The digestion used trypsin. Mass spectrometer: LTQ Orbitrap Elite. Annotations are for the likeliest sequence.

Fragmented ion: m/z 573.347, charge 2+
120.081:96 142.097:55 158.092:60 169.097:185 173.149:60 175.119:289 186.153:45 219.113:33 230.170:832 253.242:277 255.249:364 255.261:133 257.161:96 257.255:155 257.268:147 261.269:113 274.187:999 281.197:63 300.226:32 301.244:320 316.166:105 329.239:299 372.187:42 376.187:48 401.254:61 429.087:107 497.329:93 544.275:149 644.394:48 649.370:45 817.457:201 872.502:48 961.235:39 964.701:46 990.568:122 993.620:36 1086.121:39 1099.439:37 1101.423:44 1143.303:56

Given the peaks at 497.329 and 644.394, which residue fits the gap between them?
Peak-to-peak difference 147.065; matches phenylalanine (F), residue mass 147.068.

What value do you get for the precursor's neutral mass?
A neutral mass of 1144.679 Da follows from (m/z − 1.00728) × 2.

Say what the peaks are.
m/z 175.12: y1 +R
m/z 274.19: y2 +V
m/z 649.37: y5 +FLD
m/z 817.46: y7 +PA
m/z 329.24: b1 +[+229.1629]-V
m/z 497.33: b3 +PA
m/z 644.39: b4 +F
m/z 872.50: b6 +LD
m/z 158.09: y1-NH3
m/z 257.16: y2-NH3
m/z 372.19: y3-NH3
m/z 301.24: a1
m/z 169.10: PA internal
m/z 219.11: AF internal
m/z 316.17: PAF internal
m/z 376.19: FLD internal
m/z 544.28: PAFLD internal
m/z 120.08: imm(F)
m/z 230.17: cleaved tag

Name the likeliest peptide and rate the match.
{"[+229.1629]-VPAFLDVR": "98%"}

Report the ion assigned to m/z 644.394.
The ion b4 gives the peak at m/z 644.394; it corresponds to the first 4 residues (VPAF), charge 1+.